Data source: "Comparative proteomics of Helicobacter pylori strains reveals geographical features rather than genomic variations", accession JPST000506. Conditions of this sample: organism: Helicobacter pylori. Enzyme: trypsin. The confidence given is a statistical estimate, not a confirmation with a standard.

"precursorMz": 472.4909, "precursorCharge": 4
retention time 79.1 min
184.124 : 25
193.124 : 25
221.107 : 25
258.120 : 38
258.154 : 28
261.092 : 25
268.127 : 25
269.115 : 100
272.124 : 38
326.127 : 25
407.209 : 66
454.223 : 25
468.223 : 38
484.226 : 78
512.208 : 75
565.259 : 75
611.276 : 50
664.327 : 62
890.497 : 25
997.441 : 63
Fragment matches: 272.124 [int. EAA], 326.127 [b3], 468.223 [parent-NH3^4], 512.208 [b4], 565.259 [y5], 611.276 [b5], 664.327 [y6], 890.497 [y8]
Interpretation: HMGWVEAADLIVSAMEK - probable
Elemental formula: C83H131N21O25S2
Calculated monoisotopic mass: 1885.9066 Da
Precursor mass error: +14.7 ppm
Share of listed intensity explained: 43%
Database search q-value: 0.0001
Protein match: Isocitrate dehydrogenase [NADP] (icd, P56063)
Taxon: Helicobacter pylori
Neutral mass: 1885.934 Da